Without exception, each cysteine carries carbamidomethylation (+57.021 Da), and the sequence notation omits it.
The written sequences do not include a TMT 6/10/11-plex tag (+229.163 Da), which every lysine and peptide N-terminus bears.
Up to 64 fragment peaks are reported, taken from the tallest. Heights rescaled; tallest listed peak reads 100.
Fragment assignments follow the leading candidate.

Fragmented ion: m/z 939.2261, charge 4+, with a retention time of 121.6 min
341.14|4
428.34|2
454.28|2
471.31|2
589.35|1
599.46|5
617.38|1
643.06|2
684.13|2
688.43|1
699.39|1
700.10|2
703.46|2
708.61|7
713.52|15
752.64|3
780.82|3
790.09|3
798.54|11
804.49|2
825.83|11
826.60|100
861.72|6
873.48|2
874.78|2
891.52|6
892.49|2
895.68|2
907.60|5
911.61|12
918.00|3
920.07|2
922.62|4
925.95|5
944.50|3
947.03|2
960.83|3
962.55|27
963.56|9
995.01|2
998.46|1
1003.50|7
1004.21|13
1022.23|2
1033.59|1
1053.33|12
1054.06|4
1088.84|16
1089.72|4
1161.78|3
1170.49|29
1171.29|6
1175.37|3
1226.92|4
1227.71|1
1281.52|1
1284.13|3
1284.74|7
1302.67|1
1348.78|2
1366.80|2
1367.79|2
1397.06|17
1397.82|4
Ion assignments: 1366.80 y14 | 752.64 y15^2 | 861.72 y17^2 | 918.00 y18^2 | 1003.50 y20^2 | 1053.33 y21^2 | 1226.92 y24^2 | 1397.06 y27^2 | 804.49 b6 | 891.52 b7 | 962.55 b8 | 471.31 b3-NH3 | 944.50 b8-H2O | 825.83 y16^2 or b14^2 | 1088.84 y22^2 or b30^3 | 1170.49 y23^2 or y12 | 892.49 b7 isotope | 963.56 b8 isotope | 1367.79 y14 isotope
Candidate: SNGTNTSAPQDIYAVNGIAFHPVHGTLATVGSDGR, probability 99%
Modified residues: only the fixed ones | Formula: C159[13C]4H254N47[15N]O54 | Calculated monoisotopic mass: 3752.8710 Da | Precursor error: +1.2 ppm | Intensity explained: 39% | Bonds covered: 10 of 34 | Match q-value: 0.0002 | Organism: Homo sapiens | Observed mass: 3752.875 Da

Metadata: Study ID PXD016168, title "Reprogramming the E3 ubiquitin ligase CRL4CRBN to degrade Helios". This sample is of Homo sapiens origin. Sample conditions: run type: fraction series; strain: Jurkat; material: cells; health: T-cell acute lymphoblastic leukemia cell line; time: 4 hours; tmt channels: vehicle (DMSO) x3, ALV1 1 µM, ALV2 1 µM; fraction: 15. Digestion enzyme: trypsin. Instrument: Orbitrap Fusion Lumos, CID. Fragment m/z values are accurate only to about 0.5.